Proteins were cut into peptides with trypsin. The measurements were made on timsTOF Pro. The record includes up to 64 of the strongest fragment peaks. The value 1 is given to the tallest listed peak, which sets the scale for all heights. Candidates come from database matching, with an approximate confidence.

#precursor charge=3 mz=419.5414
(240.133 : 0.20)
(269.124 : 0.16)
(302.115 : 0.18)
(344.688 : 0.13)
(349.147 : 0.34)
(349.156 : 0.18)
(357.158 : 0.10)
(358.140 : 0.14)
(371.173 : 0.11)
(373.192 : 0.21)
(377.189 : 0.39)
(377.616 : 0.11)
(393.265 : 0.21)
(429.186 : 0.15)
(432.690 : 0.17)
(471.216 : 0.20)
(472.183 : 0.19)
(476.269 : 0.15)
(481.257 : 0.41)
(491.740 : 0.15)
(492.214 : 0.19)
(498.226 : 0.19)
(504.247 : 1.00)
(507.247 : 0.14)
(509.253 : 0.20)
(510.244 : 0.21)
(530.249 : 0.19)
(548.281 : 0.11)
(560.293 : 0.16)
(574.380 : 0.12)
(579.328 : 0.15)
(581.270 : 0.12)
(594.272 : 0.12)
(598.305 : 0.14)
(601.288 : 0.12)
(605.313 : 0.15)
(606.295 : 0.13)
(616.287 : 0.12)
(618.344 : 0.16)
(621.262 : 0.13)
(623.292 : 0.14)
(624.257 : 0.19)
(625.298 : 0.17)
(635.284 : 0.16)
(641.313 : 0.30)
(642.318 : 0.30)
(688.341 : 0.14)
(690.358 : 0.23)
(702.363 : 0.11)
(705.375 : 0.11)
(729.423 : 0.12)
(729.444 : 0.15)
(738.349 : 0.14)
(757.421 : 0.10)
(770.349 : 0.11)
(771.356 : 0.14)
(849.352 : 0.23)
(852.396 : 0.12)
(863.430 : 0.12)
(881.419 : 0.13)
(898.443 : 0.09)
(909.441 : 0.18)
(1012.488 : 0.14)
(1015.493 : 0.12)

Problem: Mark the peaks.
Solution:
- 358.140: int(PME)
- 377.189: b6^2+
- 504.247: y4
- 598.305: b5-H2O
- 623.292: y5-H2O
- 641.313: y5
- 770.349: y6
- 881.419: y7-NH3
- 898.443: y7
- 1012.488: y8

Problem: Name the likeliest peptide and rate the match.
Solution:
1. MINKEHPMEK - confident

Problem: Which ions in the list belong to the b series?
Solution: b6.